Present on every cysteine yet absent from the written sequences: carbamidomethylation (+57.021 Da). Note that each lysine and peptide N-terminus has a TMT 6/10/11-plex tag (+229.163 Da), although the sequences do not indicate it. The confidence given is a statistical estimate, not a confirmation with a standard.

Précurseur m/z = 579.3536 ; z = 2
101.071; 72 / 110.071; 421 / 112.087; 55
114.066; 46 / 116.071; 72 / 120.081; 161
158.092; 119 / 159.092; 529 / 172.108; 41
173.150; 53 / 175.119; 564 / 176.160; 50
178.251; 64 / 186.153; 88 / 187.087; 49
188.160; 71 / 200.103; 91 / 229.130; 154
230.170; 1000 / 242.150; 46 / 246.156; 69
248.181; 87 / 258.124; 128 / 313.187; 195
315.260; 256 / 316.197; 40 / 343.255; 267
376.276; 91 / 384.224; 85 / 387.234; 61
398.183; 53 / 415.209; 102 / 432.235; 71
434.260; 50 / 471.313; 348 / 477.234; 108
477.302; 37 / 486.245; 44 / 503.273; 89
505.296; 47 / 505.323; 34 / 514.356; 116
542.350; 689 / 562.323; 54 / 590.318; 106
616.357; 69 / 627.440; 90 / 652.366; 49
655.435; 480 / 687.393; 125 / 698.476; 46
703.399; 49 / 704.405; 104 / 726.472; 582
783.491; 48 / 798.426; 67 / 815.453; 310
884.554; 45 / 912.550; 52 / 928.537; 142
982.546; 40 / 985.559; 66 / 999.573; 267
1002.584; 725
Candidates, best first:
1. IQAIAWAR - 99%
Molecular formula: C51[13C]4H89N14[15N]O12; Monoisotopic mass: 1156.6920 Da; Precursor error: +0.6 ppm; Source protein: CTP synthase 1 (CTPS1, P17812)
Interpreted peaks:
101.071; 72 [immonium Q] / 110.071; 421 [?] / 112.087; 55 [immonium R-NH3]
114.066; 46 [?] / 116.071; 72 [?] / 120.081; 161 [?]
158.092; 119 [y1-NH3] / 159.092; 529 [immonium W] / 172.108; 41 [QA-CO internal]
173.150; 53 [?] / 175.119; 564 [y1] / 176.160; 50 [?]
178.251; 64 [?] / 186.153; 88 [?] / 187.087; 49 [?]
188.160; 71 [?] / 200.103; 91 [QA internal] / 229.130; 154 [y2-NH3]
230.170; 1000 [tag ion] / 242.150; 46 [?] / 246.156; 69 [y2]
248.181; 87 [?] / 258.124; 128 [AW internal] / 313.187; 195 [QAI internal]
315.260; 256 [a1] / 316.197; 40 [?] / 343.255; 267 [b1]
376.276; 91 [?] / 384.224; 85 [QAIA internal] / 387.234; 61 [?]
398.183; 53 [?] / 415.209; 102 [y3-NH3] / 432.235; 71 [y3]
434.260; 50 [?] / 471.313; 348 [b2] / 477.234; 108 [?]
477.302; 37 [?] / 486.245; 44 [y4-NH3] / 503.273; 89 [y4]
505.296; 47 [?] / 505.323; 34 [?] / 514.356; 116 [a3]
542.350; 689 [b3] / 562.323; 54 [?] / 590.318; 106 [?]
616.357; 69 [y5] / 627.440; 90 [a4] / 652.366; 49 [?]
655.435; 480 [b4] / 687.393; 125 [y6] / 698.476; 46 [a5]
703.399; 49 [?] / 704.405; 104 [?] / 726.472; 582 [b5]
783.491; 48 [?] / 798.426; 67 [y7-NH3] / 815.453; 310 [y7]
884.554; 45 [a6] / 912.550; 52 [b6] / 928.537; 142 [?]
982.546; 40 [?] / 985.559; 66 [?] / 999.573; 267 [?]
1002.584; 725 [?]

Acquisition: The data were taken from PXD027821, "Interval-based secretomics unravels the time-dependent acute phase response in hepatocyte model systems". This one is from Homo sapiens. Experimental condition: material: secretome (cell culture supernatant). Digestion enzyme: trypsin. MS instrument: Q Exactive.